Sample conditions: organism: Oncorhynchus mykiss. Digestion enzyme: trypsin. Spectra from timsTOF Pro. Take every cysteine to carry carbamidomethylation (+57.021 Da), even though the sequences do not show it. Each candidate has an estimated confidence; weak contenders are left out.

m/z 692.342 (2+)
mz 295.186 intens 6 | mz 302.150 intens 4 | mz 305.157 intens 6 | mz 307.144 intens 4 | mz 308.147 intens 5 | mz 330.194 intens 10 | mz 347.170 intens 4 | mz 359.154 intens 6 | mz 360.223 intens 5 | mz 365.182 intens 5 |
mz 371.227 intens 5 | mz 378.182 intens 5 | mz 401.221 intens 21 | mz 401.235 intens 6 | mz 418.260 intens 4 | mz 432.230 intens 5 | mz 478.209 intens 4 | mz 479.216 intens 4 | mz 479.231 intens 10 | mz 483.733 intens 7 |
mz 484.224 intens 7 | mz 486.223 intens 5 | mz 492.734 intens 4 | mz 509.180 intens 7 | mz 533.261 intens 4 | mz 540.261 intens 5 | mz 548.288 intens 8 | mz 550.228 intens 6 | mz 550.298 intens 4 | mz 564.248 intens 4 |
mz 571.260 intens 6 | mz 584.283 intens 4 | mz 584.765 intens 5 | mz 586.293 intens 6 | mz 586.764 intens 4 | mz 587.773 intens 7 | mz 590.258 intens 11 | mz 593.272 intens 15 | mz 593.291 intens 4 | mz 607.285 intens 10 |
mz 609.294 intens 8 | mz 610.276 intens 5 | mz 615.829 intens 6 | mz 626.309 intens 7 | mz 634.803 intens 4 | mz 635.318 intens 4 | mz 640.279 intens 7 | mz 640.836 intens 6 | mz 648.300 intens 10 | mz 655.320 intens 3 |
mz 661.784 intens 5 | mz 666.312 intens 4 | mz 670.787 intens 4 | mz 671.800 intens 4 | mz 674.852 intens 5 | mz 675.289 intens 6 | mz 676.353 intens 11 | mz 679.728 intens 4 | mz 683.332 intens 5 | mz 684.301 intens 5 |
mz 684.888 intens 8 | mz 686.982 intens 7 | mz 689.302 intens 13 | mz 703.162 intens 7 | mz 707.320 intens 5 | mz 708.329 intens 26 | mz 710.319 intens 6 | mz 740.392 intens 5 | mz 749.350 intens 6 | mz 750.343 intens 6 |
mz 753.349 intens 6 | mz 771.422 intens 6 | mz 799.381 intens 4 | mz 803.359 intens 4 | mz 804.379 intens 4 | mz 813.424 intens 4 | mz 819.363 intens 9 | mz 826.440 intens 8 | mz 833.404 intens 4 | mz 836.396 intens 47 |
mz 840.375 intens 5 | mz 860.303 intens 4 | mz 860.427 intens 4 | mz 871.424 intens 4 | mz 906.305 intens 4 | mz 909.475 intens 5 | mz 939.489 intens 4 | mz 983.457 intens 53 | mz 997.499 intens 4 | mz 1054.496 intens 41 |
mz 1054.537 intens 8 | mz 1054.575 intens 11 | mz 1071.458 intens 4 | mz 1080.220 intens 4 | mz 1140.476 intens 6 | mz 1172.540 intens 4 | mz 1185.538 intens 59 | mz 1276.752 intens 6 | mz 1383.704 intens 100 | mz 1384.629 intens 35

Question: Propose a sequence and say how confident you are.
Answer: VVMAFQTQTACK (0.99)

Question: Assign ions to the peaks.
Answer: y2 (307.144); y3 (378.182); y4 (479.231); y5 (607.285); y6 (708.329); y7 (836.396); y8 (983.457); y9 (1054.496); y10 (1185.538); y10++ (593.272); b4 (401.221); b5 (548.288); b6 (676.353); y5-NH3 (590.258); y7-NH3 (819.363); y10-NH3++ (584.765); parent-H2O++ (683.332); int. VMA (302.150); int. AFQ (347.170); int. MAFQ (478.209)

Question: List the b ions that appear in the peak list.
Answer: b4, b5 and b6.

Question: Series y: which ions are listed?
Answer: y2, y3, y4, y5, y6, y7, y8, y9 and y10.

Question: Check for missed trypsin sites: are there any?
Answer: No missed cleavages.